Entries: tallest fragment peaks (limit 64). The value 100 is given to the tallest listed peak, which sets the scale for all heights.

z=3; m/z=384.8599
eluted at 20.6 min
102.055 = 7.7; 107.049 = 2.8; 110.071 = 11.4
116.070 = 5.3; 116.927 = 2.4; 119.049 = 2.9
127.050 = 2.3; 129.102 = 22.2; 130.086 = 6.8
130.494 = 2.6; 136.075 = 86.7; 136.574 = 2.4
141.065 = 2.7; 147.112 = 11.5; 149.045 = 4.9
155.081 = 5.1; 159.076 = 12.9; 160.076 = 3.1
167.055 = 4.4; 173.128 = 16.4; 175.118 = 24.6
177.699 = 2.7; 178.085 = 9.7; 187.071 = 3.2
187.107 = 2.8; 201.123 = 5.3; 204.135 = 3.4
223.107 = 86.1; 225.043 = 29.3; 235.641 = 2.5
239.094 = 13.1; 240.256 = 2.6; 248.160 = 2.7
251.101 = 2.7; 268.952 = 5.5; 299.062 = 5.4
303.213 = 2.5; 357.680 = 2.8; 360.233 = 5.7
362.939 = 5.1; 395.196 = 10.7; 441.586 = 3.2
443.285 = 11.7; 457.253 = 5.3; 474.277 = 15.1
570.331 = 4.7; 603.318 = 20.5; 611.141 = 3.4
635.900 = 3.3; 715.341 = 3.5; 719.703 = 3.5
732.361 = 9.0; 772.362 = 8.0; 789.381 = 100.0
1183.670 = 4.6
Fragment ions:
| m/z | ion |
|---|---|
| 175.118 | y1 +R |
| 303.213 | y2 +K |
| 360.233 | y3 +G |
| 474.277 | y4 +N |
| 603.318 | y5 +E |
| 732.361 | y6 +E |
| 789.381 | y7 +G |
| 395.196 | y7++ |
| 201.123 | b2 +IS |
| 457.253 | y4-NH3 |
| 715.341 | y6-NH3 |
| 357.680 | y6-H2O++ |
| 772.362 | y7-NH3 |
| 173.128 | a2 |
| 159.076 | internal GE-CO |
| 187.071 | internal GE |
| 223.107 | internal SY-CO |
| 251.101 | internal SY |
| 102.055 | immonium E |
| 136.075 | immonium Y |
Match: ISYGEENGKR
How sure: 99%
Next best: -
Calculated monoisotopic mass: 1151.5571 Da; Precursor mass error: +0.7 ppm; Matched intensity: 67%; Source protein: Nucleotidyl transferase domain-containing protein (HMPREF9195_01966, A0AA87TEI5); Residues whose order the peaks leave open: I1-S2

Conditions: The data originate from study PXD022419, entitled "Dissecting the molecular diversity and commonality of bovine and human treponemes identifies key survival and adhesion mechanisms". Experimental condition: material: cell pellet. The proteins had been digested by trypsin. Acquisition instrument: Q Exactive.